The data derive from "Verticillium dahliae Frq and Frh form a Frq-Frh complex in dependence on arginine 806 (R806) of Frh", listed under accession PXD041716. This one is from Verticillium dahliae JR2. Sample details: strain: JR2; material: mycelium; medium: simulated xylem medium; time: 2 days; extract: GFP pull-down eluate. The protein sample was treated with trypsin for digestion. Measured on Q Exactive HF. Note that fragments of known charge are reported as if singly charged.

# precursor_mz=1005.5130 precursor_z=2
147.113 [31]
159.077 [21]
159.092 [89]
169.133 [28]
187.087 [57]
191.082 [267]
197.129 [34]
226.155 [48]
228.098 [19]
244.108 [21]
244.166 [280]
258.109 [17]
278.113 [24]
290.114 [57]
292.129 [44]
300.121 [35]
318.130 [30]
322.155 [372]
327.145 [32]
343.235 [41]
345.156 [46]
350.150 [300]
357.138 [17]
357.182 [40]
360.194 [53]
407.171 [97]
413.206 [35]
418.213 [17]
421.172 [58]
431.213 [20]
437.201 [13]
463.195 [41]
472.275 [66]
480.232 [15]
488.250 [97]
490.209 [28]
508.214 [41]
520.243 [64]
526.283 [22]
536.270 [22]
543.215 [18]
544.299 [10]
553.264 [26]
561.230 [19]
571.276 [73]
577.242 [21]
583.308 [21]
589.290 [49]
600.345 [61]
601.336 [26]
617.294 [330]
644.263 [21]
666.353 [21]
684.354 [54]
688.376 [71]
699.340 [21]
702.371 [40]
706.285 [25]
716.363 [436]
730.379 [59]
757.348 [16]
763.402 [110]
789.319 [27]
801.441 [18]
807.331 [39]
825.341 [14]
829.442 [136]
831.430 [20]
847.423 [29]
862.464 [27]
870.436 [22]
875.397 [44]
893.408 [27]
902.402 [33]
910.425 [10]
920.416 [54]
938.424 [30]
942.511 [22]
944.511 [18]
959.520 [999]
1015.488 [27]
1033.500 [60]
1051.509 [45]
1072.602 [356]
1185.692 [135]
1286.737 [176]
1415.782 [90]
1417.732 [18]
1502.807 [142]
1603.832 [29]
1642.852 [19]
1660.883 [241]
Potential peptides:
1) YWGTSETLLPVYQEVPK (99%)
Theoretical neutral mass: 2009.0146 Da | Error: -1.6 ppm | Residues the ladder does not order: Y1-W2, Y12-Q13
Peaks accounted for: 147.113 = y1+; 159.077 = int GT; 159.092 = Imm-W; 169.133 = int PV-CO; 197.129 = int PV; 226.155 = y2-H2O+; 244.108 = int WG; 244.166 = y2+; 258.109 = int QE; 292.129 = int YQ; 300.121 = int TSE-H2O; 318.130 = int TSE; 322.155 = a2+; 327.145 = int WGT-H2O; 343.235 = y3+; 345.156 = int WGT; 350.150 = b2+; 360.194 = int PVY; 407.171 = b3+; 421.172 = int YQE; 431.213 = int SETL; 472.275 = y4+; 488.250 = int PVYQ; 490.209 = b4-H2O+; 508.214 = b4+; 520.243 = int VYQE; 577.242 = b5-H2O+; 583.308 = y5-NH3+; 617.294 = int PVYQE; 706.285 = b6-H2O+; 716.363 = int PVYQEV; 763.402 = y6+; 807.331 = b7-H2O+; 825.341 = b7+; 862.464 = y7+; 910.425 = a8+; 920.416 = b8-H2O+; 938.424 = b8+; 959.520 = y8+; 1033.500 = b9-H2O+; 1051.509 = b9+; 1072.602 = y9+; 1185.692 = y10+; 1286.737 = y11+; 1415.782 = y12+; 1502.807 = y13+; 1642.852 = y15-H2O+; 1660.883 = y15+